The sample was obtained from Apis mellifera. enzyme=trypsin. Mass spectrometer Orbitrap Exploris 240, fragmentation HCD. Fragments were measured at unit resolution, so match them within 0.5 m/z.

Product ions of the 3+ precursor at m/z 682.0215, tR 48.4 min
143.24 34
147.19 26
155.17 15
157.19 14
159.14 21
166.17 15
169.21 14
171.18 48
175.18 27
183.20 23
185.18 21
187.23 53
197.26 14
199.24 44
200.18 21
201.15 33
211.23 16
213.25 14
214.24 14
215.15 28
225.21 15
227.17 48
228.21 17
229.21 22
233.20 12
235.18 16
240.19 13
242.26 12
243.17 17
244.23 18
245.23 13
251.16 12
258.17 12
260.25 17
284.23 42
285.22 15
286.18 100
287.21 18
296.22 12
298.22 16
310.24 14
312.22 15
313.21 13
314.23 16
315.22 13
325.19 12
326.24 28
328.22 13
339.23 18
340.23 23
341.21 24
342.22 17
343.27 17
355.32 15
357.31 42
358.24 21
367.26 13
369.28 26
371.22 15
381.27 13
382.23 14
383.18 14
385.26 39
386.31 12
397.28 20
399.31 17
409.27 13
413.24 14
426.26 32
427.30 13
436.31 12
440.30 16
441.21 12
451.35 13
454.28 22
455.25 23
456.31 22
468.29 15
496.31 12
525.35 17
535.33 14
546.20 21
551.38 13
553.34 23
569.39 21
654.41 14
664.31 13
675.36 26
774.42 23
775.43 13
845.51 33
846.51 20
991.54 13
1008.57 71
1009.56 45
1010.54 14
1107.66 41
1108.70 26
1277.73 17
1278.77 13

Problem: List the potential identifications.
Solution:
1. VADVVGPEGLVYAVEFSHR	very high

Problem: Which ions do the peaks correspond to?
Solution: 143.24 a2, 171.18 b2, 175.18 y1, 258.17 a3, 286.18 b3, 312.22 y2, 357.31 a4, 367.26 b4-H2O, 381.27 y3-H2O, 382.23 y3-NH3, 385.26 b4, 386.31 b4 13C, 399.31 y3, 675.36 y5, 774.42 y6, 775.43 y6 13C, 845.51 y7, 846.51 y7 13C, 991.54 y8-NH3, 1008.57 y8, 1009.56 y8 13C, 1107.66 y9, 1108.70 y9 13C, 1277.73 y11, 1278.77 y11 13C

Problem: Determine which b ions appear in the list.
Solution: b2, b3 and b4.